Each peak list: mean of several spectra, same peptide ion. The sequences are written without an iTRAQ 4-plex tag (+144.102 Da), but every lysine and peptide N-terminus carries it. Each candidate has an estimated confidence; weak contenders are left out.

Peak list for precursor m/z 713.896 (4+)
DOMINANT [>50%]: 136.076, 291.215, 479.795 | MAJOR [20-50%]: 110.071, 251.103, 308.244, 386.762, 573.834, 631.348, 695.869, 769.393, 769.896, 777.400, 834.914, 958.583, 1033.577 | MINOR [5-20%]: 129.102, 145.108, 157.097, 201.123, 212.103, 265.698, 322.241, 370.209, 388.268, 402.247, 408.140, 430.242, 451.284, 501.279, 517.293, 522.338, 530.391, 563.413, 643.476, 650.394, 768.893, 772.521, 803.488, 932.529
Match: KLIEEGILDYEDLTENELRK
Reliability: high, 99%
Also possible: nothing close
PTMs: only the fixed ones
Calculated monoisotopic mass: 2851.5544 Da
Backbone bonds with an ion: 14 of 19
Fragment assignments: 136.08 [imm(Y)], 145.11 [whole tag], 265.70 [b2^2+], 291.22 [y1], 322.24 [b3^2+], 386.76 [b4^2+], 402.25 [y5^2+], 408.14 [int DYE], 451.28 [b5^2+], 479.80 [b6^2+], 517.29 [y7^2+], 530.39 [b2], 573.83 [y8^2+], 631.35 [y9^2+], 643.48 [b3], 650.39 [b9^2+], 695.87 [y10^2+], 768.89 [y11-17^2+], 769.39 [y11-17^2+ isotope], 769.90 [y11-17^2+ 2nd isotope], 772.52 [b4], 777.40 [y11^2+], 803.49 [y5], 834.91 [y12^2+], 932.53 [y6], 958.58 [b6], 1033.58 [y7]

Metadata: The sample material stems from Plasmodium falciparum. Spectra were acquired by HCD fragmentation.